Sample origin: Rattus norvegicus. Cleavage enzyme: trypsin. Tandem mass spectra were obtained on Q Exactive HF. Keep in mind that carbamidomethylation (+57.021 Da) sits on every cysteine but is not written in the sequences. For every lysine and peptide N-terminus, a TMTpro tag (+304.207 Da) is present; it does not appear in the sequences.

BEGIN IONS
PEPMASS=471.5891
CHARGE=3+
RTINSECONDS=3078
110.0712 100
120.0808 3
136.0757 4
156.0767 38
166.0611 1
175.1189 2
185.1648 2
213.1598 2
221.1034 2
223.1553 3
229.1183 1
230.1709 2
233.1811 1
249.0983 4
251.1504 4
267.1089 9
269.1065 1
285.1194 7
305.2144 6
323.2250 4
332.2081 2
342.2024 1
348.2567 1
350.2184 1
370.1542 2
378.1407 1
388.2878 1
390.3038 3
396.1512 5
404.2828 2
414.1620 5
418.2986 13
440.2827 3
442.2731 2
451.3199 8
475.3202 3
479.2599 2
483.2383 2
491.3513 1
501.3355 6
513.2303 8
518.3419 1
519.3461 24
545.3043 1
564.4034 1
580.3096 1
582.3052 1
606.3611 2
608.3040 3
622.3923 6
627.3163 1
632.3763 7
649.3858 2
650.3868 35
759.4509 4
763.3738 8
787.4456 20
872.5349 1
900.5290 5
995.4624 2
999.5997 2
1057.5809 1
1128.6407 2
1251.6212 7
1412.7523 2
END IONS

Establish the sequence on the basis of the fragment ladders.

The precursor m/z of 471.5891 at charge 3+ translates to a neutral mass of 1411.745 Da.

y series, C-terminal residue first, counted from water plus a proton (19.018):
y1 156.0767: +137.0589 = H
y2 285.1194: +129.0427 = E
y3 414.1620: +129.0426 = E
y4 513.2303: +99.0683 = V
y6 763.3738: +250.1435 = possibly H + L/I (order not shown)
y8 995.4624: +232.0886 = possibly M + T (order not shown)
Spacing between the final y ion and MH+: 417.29 = L/I with the terminal +304.21

Beginning at a proton (1.007), read the b ions from the N-terminus:
b1 418.2986: +417.2913 = L/I with the terminal +304.21
b2 519.3461: +101.0475 = T
b3 650.3868: +131.0407 = M
b4 787.4456: +137.0588 = H
b5 900.5290: +113.0834 = L/I
b6 999.5997: +99.0707 = V
b7 1128.6407: +129.0410 = E
From: last b ion; to: whole peptide (MH+ - H2O); difference: 266.10 = possibly E + H (order not shown)

We match the spectrum to LTMHLVEEH, calculated mass 1411.745 Da. These steps cannot tell L from I.

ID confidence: almost certain, 99%
Ions assigned: {"110.0712": "imm H", "156.0767": "y1", "185.1648": "internal LV-CO", "213.1598": "internal LV", "223.1553": "internal HL-CO", "229.1183": "internal VE", "251.1504": "internal HL", "267.1089": "y2-H2O", "269.1065": "internal MH", "285.1194": "y2", "305.2144": "cleaved tag", "342.2024": "internal LVE", "350.2184": "internal HLV", "370.1542": "internal TMH", "390.3038": "a1", "396.1512": "y3-H2O", "414.1620": "y3", "418.2986": "b1", "479.2599": "internal HLVE", "483.2383": "internal TMHL", "491.3513": "a2", "501.3355": "b2-H2O", "513.2303": "y4", "519.3461": "b2", "608.3040": "y5-H2O", "622.3923": "a3", "632.3763": "b3-H2O", "650.3868": "b3", "759.4509": "a4", "763.3738": "y6", "787.4456": "b4", "872.5349": "a5", "900.5290": "b5", "995.4624": "y8", "999.5997": "b6", "1128.6407": "b7", "1412.7523": "prec"}